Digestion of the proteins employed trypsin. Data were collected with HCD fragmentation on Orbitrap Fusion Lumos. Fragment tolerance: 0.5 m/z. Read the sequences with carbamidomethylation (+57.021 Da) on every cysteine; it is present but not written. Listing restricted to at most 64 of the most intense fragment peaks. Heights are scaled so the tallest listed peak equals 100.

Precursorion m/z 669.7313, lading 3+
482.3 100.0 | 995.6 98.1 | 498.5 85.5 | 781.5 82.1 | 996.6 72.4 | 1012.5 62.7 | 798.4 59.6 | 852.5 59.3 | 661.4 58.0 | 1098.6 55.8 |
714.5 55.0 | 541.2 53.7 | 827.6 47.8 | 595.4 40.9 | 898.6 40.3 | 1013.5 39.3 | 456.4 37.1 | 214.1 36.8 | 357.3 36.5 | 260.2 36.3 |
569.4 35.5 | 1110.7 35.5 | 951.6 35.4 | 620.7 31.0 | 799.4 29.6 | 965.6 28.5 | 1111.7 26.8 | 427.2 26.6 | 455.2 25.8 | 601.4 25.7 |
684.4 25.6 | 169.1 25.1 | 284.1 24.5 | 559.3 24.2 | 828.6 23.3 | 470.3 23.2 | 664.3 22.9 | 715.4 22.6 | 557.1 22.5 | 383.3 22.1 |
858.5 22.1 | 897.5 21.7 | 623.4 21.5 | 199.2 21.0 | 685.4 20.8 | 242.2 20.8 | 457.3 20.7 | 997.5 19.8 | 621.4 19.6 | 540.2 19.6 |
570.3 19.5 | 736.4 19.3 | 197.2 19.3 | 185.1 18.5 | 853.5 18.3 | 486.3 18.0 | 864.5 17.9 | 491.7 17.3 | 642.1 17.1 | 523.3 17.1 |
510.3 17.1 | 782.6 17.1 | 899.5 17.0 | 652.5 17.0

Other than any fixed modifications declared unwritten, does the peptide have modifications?
No.

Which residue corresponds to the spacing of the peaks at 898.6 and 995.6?
The distance between the peaks is 97.0, which fits the residue mass of proline (P), 97.1.

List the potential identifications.
KEVVLDNVDPAILDLIIK
Confidence in the match: 99%

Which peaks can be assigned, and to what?
y9 995.6; y9 2+ 498.5; y9 13C 996.6; b9 1012.5; b7 798.4; y6 714.5; y7 827.6; y8 898.6; b9 13C 1013.5; b4 456.4; b3 357.3; y2 260.2; b5 569.4; y10 1110.7; b7 13C 799.4; y10 13C 1111.7; y5 601.4; b6 684.4; y7 13C 828.6; y6 13C 715.4; b8 897.5; y2-H2O 242.2; y4 486.3; y8 13C 899.5

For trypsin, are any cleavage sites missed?
n = 1; after K1.

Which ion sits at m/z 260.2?
Ion: y2. m/z: 260.2. Corresponds to the last 2 residues (IK), charge 1+.

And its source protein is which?
Kelch-like protein 41 (KLHL41, O60662), residues 72 to 89.